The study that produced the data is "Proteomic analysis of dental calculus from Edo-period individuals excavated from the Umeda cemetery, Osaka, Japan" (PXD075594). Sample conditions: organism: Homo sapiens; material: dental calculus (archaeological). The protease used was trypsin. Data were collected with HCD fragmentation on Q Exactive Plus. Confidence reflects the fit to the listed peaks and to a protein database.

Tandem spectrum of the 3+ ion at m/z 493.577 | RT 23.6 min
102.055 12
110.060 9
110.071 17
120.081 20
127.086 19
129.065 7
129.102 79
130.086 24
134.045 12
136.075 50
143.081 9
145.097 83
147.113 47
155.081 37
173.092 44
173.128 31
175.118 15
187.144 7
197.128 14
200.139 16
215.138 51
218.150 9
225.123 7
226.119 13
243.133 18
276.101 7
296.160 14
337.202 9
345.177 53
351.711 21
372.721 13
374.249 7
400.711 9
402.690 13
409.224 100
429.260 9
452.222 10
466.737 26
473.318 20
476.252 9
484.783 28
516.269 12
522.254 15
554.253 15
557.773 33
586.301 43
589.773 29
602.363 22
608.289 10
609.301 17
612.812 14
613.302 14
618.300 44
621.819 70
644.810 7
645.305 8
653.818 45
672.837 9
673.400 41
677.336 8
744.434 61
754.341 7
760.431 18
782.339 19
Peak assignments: 147.113 [y1]; 351.711 [y5(2+)]; 409.224 [y6(2+)]; 466.737 [y7(2+)]; 516.269 [y8(2+)]; 618.300 [y10(2+)]; 653.818 [y11(2+)]; 173.092 [b2]; 129.102 [y1-18]; 130.086 [y1-17]; 400.711 [y6-17(2+)]; 586.301 [y10-64(2+)]; 621.819 [y11-64(2+)]; 644.810 [y11-18(2+)]; 645.305 [y11-17(2+)]; 155.081 [b2-18]; 226.119 [b3-18]; 145.097 [a2]; 276.101 [AGM[Oxidation] internal]
Call: ATAGM[Oxidation]VN[Deamidated]DRGWRK
P(correct): 99%
Modified residues: oxidation on M5 and deamidation on N7; Molecular formula: C61H99N21O20S; Matched intensity: 46%; Precursor neutral mass: 1477.709 Da; Order not shown by the fragments: A1-T2, G4-M5, R9-R12